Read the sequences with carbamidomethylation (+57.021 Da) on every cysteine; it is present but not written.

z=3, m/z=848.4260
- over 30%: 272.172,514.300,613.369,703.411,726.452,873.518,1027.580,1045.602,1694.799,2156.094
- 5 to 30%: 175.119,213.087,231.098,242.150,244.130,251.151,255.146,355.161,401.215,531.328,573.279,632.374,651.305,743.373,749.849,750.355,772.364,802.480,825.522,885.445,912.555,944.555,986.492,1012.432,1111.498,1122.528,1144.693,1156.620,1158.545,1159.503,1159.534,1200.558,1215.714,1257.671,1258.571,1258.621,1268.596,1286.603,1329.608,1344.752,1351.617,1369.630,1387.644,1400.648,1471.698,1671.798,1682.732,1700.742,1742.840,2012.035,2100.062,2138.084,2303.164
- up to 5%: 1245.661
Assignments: y1 175.119, y2 272.172, y3 401.215, y4 514.300, y5 613.369, y6 726.452, y7 825.522, y8 912.555, y9 1027.580, y10 1156.620, y11 1257.671, b3 244.130, b7 772.364, b8 885.445, b9 986.492, b11 1158.545, b12 1286.603, b13 1387.644, y2-NH3 255.146, b4-H2O 355.161, b12-H2O 1268.596, b13-H2O 1369.630, b14-H2O 2+ 749.849, b16-H2O 1700.742, int. TE-H2O 213.087, int. TE 231.098, int. HL 251.151
Leading candidate: AATEYVHLTGDQTEDSVLVLEPR 99%
Modified residues: none; Monoisotopic mass: 2542.2551 Da; Precursor error: +0.4 ppm; Share of listed intensity explained: 50%; Bonds covered: 16 of 22; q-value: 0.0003; Source protein: Xaa-Pro aminopeptidase (pepPI, A0ABY3Z1R9); Organism: Streptomyces rimosus; Neutral mass: 2542.256 Da; Order taken from the database: A1-T3, E4-H7, G10-D11

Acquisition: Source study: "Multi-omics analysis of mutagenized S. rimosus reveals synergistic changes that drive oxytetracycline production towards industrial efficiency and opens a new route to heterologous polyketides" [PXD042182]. Derived from Streptomyces rimosus subsp. rimosus. The sample: material: cells. Proteins were subjected to digestion with trypsin. MS used: Q Exactive HF. Where isotope peaks gave a fragment's charge, it was converted to its singly charged m/z.